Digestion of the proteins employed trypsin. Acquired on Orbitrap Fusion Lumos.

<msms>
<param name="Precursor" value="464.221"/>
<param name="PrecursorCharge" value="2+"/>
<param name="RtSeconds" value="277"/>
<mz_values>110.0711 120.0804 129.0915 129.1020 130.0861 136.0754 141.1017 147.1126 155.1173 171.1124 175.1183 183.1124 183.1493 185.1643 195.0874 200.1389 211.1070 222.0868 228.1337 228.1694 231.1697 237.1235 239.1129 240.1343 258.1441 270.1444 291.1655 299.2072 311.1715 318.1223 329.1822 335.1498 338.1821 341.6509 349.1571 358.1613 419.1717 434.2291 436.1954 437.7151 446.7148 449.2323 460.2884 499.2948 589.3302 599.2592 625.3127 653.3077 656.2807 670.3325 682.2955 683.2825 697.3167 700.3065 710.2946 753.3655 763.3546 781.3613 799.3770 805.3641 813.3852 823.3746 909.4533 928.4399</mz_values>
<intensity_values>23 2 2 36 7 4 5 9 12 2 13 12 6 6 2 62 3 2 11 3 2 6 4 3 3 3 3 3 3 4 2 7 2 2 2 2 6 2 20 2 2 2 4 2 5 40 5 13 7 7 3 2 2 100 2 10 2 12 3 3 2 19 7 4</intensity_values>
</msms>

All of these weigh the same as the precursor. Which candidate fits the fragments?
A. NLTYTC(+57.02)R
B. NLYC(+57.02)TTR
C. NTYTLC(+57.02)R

A

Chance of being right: 99%
Ion assignments: 136.0754 [Y immonium] | 175.1183 [y1] | 200.1389 [a2] | 211.1070 [b2-NH3] | 228.1337 [b2] | 311.1715 [b3-H2O] | 318.1223 [y2-NH3] | 329.1822 [b3] | 335.1498 [y2] | 341.6509 [y5-H2O++] | 419.1717 [y3-NH3] | 436.1954 [y3] | 599.2592 [y4] | 682.2955 [y5-H2O] | 683.2825 [y5-NH3] | 700.3065 [y5] | 813.3852 [y6]